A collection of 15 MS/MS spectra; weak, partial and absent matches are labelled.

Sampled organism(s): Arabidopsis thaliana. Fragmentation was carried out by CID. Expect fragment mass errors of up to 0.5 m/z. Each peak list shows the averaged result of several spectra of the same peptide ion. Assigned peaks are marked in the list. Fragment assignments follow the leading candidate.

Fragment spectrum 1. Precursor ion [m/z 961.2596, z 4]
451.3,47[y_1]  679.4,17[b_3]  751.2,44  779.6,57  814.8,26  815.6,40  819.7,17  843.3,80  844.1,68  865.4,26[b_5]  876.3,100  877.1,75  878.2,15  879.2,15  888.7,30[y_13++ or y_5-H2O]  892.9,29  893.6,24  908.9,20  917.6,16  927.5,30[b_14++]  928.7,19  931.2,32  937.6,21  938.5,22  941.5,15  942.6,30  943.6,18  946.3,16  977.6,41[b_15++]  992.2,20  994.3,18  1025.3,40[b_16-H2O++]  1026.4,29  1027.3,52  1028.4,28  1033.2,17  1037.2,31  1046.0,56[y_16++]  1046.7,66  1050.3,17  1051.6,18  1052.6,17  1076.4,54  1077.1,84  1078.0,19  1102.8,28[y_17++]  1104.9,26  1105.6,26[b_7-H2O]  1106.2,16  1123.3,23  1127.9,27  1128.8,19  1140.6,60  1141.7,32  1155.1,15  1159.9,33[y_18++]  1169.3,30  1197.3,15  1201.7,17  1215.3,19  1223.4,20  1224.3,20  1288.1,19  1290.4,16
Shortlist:
- [+304.2054]-FNISVEESDAQNITTIQEAADLIEDLVQK[+304.2054] [0.90]
Share of listed intensity explained: 19%
Organism: Arabidopsis thaliana

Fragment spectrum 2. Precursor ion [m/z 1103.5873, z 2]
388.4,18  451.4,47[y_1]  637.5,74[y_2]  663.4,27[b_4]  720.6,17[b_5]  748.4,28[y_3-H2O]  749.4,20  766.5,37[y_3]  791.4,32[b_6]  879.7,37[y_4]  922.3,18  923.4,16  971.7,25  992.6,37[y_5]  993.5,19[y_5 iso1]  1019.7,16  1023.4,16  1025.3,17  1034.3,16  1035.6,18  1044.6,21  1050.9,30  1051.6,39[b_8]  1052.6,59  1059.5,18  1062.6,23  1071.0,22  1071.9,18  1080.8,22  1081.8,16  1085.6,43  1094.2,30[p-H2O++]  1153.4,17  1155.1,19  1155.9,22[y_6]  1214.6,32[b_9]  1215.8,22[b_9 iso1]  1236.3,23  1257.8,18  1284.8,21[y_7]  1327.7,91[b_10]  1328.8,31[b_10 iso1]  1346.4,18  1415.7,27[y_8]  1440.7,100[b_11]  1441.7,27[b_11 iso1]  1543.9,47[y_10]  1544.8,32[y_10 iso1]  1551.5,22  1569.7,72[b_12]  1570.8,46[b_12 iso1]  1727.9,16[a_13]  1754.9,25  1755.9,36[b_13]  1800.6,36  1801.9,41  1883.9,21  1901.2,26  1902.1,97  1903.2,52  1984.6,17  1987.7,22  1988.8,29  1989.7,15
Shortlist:
- [+304.2054]-TAGEGAMEYLIEWK[+304.2054] [0.99]
Share of listed intensity explained: 52%
Organism: Arabidopsis thaliana

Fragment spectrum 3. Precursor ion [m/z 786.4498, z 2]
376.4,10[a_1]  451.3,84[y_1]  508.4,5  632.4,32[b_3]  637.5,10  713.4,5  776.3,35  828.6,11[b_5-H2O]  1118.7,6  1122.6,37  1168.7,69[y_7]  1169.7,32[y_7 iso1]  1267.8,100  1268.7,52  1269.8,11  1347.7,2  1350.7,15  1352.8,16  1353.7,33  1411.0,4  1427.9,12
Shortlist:
- [+304.2054]-VVELTC[+57.0215]DK[+304.2054] [0.90]
Share of listed intensity explained: 41%
Organism: Arabidopsis thaliana

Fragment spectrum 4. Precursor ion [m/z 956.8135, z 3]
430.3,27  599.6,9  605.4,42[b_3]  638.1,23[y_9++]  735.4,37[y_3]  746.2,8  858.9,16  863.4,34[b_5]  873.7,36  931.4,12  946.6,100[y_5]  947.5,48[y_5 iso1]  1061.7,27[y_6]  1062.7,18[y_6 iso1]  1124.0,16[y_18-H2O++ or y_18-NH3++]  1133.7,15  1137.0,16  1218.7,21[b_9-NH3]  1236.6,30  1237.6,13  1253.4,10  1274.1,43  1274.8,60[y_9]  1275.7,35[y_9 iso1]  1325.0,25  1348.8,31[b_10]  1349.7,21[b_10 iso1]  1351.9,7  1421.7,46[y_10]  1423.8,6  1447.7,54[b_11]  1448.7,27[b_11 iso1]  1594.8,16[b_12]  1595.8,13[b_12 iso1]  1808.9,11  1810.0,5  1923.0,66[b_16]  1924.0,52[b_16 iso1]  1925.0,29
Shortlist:
- [+304.2054]-NADEEEGGELVFGGVDPNHFK[+304.2054] [0.90]
Share of listed intensity explained: 71%
Organism: Arabidopsis thaliana

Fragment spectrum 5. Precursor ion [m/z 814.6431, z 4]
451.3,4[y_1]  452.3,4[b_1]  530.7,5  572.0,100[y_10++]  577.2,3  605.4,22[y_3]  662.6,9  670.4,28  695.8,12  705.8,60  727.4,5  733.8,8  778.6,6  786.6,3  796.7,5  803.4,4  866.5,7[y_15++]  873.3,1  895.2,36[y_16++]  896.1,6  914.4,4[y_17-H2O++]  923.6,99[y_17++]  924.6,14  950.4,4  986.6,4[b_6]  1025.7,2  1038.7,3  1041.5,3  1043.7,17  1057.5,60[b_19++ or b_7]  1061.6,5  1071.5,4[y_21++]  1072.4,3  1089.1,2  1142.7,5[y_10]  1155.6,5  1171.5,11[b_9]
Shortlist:
- [+304.2054]-M[+15.9949]YQGGEAGGPAAGGMDEDVPPSAGGAGPK[+304.2054] [0.60]
- [+304.2054]-MYQGGEAGGPAAGGM[+15.9949]DEDVPPSAGGAGPK[+304.2054] [0.25]
Same sequence; the site is what is uncertain.
Organism: Arabidopsis thaliana

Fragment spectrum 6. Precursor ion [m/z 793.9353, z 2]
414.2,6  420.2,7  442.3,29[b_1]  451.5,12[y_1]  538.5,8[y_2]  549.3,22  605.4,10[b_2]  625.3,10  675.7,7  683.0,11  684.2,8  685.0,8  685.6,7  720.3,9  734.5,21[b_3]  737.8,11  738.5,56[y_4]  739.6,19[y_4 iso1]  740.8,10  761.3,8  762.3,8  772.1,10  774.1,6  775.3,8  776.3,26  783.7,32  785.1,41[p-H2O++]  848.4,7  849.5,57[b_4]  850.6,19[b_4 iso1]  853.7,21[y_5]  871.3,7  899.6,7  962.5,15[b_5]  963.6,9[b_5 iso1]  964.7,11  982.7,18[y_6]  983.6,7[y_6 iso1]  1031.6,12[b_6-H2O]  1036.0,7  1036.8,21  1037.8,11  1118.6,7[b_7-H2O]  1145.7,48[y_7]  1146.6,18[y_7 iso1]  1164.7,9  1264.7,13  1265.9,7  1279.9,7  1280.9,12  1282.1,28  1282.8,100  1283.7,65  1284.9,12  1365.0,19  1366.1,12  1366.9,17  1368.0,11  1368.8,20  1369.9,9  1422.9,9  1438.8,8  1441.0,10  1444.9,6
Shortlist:
- [+304.2054]-HYEDLSSK[+304.2054] [0.99]
Share of listed intensity explained: 39%
Organism: Arabidopsis thaliana

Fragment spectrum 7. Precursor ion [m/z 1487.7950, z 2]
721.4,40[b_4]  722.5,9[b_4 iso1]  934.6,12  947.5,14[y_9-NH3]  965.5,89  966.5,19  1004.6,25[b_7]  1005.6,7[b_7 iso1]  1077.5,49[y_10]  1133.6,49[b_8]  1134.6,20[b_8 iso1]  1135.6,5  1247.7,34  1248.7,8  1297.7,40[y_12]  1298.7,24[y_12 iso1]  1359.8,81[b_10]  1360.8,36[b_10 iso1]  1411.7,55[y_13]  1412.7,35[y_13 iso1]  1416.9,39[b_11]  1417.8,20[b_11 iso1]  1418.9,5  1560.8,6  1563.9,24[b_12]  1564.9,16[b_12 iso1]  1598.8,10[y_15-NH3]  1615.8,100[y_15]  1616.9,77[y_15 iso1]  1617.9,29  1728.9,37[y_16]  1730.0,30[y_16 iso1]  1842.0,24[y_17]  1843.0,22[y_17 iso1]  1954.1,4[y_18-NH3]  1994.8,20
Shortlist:
- [+304.2054]-TTVDVIAELLGFNGYIPAYNTVSGR [0.90]
Share of listed intensity explained: 80%
Organism: Arabidopsis thaliana

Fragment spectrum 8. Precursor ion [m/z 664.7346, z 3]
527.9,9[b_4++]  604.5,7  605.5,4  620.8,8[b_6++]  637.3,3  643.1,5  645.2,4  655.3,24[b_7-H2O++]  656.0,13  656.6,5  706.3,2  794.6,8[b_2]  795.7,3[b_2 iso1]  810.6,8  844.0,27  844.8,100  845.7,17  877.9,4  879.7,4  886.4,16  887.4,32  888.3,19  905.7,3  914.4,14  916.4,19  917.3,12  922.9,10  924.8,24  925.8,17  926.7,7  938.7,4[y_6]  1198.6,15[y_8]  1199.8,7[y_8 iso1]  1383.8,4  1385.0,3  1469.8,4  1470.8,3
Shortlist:
- [+304.2054]-GK[+304.2054]PYEGSITK[+304.2054] [0.90]
Share of listed intensity explained: 17%
Organism: Arabidopsis thaliana

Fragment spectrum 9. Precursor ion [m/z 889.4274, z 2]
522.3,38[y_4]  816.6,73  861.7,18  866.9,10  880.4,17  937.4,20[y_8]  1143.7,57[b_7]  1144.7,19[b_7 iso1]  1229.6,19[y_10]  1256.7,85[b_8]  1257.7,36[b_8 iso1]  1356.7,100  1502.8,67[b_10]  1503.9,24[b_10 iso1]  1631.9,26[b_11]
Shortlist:
- [+304.2054]-LMEYGNMLVM[+15.9949]EQ [0.98]
Share of listed intensity explained: 64%
Organism: Arabidopsis thaliana

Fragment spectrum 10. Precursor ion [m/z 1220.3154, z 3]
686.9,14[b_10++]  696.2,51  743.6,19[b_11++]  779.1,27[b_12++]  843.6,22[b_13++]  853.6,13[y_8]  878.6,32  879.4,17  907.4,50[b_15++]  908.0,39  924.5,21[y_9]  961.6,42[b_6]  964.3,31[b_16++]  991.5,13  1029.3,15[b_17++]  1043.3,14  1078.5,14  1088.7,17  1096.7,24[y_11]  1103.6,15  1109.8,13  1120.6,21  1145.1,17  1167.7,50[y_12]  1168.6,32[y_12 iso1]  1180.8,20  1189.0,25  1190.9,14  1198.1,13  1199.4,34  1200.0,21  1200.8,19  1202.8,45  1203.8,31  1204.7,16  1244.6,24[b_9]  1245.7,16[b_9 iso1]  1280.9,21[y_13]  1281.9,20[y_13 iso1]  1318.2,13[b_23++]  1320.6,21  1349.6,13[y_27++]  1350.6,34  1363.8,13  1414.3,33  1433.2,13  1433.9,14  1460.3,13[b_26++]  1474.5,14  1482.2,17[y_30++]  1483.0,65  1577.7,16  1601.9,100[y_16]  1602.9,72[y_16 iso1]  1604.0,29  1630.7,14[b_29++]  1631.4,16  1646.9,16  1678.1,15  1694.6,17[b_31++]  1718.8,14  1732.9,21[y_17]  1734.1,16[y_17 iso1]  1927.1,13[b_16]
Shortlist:
- [+304.2054]-YIDHGAPADQLAEAGLMPSHIAATALNLIGAPR [0.99]
Share of listed intensity explained: 48%
Organism: Arabidopsis thaliana

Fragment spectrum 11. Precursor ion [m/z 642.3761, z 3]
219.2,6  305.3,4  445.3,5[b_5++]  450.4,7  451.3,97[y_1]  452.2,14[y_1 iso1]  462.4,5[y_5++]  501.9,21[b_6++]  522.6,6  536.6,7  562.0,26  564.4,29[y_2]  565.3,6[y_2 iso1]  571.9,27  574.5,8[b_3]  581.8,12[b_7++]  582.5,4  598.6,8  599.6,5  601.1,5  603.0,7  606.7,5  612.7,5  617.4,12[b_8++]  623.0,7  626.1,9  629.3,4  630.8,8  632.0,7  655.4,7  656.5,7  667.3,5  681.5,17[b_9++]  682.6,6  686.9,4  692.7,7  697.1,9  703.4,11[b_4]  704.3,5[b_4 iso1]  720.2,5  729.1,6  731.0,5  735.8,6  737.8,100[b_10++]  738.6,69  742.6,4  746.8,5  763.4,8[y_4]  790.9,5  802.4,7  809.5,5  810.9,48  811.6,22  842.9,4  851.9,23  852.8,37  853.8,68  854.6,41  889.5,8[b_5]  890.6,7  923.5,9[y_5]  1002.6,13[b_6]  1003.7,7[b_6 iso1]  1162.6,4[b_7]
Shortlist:
- [+304.2054]-GLVEWLC[+57.0215]AQLK[+304.2054] [0.99]
Share of listed intensity explained: 41%
Organism: Arabidopsis thaliana

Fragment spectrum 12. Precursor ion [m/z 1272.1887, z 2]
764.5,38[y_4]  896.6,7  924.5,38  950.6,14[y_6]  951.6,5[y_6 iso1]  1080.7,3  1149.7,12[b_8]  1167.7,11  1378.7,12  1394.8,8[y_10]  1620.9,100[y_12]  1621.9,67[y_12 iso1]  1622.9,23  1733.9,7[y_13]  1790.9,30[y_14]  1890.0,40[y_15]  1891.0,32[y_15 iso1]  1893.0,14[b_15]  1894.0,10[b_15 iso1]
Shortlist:
- [+304.2054]-SFDVGLPEEVSEADLISK[+304.2054] [0.90]
Share of listed intensity explained: 80%
Organism: Arabidopsis thaliana

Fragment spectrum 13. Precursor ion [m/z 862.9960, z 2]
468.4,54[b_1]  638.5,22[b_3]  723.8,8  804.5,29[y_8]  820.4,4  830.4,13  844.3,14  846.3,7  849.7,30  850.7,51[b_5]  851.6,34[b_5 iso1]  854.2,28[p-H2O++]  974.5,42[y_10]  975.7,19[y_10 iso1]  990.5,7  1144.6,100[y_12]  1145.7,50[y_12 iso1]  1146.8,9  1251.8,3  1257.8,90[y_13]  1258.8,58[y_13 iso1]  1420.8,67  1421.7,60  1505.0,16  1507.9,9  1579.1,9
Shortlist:
- [+304.2054]-YIGLVATGITADAR [0.90]
Share of listed intensity explained: 69%
Organism: Arabidopsis thaliana

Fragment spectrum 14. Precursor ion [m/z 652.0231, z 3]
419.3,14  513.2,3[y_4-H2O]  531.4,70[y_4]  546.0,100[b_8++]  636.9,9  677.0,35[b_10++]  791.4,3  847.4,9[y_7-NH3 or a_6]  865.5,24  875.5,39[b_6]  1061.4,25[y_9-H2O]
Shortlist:
- [+304.2054]-SSGIIINTFDALENR [0.60]

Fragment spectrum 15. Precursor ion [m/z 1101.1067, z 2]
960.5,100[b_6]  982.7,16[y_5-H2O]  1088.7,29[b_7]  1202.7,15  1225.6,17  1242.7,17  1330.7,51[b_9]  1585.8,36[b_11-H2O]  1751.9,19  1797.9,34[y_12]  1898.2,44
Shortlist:
- [+304.2054]-VNVEVDQIESWFK[+304.2054] [0.90]
Share of listed intensity explained: 71%
Organism: Arabidopsis thaliana